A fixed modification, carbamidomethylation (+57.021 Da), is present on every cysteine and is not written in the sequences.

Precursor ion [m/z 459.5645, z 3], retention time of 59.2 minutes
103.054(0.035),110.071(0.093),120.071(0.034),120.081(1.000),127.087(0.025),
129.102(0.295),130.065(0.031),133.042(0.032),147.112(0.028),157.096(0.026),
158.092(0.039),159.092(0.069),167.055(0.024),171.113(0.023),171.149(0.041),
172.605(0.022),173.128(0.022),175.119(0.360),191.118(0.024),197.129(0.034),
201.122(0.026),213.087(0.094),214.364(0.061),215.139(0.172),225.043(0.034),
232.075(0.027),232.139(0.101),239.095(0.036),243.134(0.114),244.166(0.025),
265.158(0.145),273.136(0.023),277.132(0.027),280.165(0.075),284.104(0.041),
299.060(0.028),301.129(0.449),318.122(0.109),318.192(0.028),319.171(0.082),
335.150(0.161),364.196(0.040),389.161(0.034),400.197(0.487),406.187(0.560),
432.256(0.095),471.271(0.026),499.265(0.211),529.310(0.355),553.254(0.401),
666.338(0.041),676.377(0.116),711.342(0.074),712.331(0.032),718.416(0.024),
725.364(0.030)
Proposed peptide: YHVVPDLFACR [secure, 99%]
Observed mass: 1375.672 Da; Order taken from the database: Y1-H2, P5-D6
Annotated peaks: 110.071: H immonium | 120.081: F immonium | 133.042: C(cam) immonium | 158.092: y1-NH3 | 175.119: y1 | 197.129: internal-VP | 213.087: internal-PD | 232.075: internal-AC | 273.136: a2 | 277.132: y4++ | 301.129: b2 | 318.122: y2-NH3 | 335.150: y2 | 389.161: y3-NH3 | 400.197: b3 | 406.187: y3 | 471.271: a4 | 499.265: b4 | 553.254: y4 | 666.338: y5 | 711.342: b6

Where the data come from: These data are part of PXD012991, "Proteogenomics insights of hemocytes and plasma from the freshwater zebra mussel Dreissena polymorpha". Material from Dreissena polymorpha was analysed. The digestion used trypsin. Data acquired on Q Exactive.